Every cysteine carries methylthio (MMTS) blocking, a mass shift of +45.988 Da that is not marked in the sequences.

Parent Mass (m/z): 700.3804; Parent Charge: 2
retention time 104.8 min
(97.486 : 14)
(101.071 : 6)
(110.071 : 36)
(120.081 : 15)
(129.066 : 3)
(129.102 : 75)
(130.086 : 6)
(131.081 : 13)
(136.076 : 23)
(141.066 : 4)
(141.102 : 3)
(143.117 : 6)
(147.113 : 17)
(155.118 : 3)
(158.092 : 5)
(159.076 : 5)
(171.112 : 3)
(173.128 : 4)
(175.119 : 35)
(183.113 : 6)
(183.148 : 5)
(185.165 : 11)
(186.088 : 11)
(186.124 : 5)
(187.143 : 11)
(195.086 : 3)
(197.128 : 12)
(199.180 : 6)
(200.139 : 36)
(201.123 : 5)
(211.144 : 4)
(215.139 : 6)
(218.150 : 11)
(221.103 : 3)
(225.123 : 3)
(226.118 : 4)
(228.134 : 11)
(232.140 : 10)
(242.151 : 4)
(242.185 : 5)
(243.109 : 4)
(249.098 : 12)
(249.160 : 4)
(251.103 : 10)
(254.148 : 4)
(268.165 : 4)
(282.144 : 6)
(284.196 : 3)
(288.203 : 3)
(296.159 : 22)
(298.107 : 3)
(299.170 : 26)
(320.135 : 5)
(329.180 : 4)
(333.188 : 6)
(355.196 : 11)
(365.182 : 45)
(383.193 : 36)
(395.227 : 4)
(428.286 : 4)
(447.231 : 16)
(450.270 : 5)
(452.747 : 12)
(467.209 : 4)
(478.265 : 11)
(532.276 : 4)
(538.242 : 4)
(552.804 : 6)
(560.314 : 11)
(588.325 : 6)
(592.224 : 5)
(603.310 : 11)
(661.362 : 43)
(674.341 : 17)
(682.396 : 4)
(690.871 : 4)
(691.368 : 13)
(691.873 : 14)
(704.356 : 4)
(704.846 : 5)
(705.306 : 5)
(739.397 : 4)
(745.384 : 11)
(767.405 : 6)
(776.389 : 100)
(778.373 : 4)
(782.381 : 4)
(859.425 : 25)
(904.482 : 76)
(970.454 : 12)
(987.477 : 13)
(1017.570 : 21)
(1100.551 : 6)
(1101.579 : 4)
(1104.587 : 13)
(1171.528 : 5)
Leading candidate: [Gln->pyro-Glu]-QIASLKDTLNSAR (prob. 99%)
PTMs: cyclisation to pyroglutamate on the N-terminus
Calculated mass: 1398.7467 Da
Mass error: -0.3 ppm
Explained intensity: 54%
Bond coverage: 10 of 12
Species: Saccharomyces cerevisiae
Neutral mass: 1398.746 Da
Residues whose order the peaks leave open: Q1-I2, S11-A12
Interpreted peaks: 101.071 = Q immonium, 131.081 = internal AS-CO, 141.066 = internal AS-H2O, 158.092 = y1-NH3, 159.076 = internal AS, 173.128 = internal SL-CO, 175.119 = y1, 183.113 = internal SL-H2O, 187.143 = internal TL-CO, 197.128 = a2, 200.139 = internal LN-CO, 201.123 = internal SL, 215.139 = internal TL, 225.123 = b2, 228.134 = internal LN, 242.185 = internal LK, 268.165 = a3, 296.159 = b3, 329.180 = internal TLN, 333.188 = y3, 355.196 = a4, 365.182 = b4-H2O, 383.193 = b4, 447.231 = y4, 452.747 = y8²⁺, 478.265 = b5-H2O, 552.804 = y10²⁺, 560.314 = y5, 588.325 = y11²⁺, 661.362 = y6, 691.368 = parent-H2O²⁺, 691.873 = parent-NH3²⁺, 739.397 = b7, 776.389 = y7, 904.482 = y8, 1017.570 = y9

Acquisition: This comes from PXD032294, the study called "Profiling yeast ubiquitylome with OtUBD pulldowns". Sample origin: Saccharomyces cerevisiae. Conditions of this sample: material: whole cell lysate, affinity pulldown eluate; medium: YPD; time: mid-exponential phase. Digested with trypsin. The measurements were made on Q Exactive.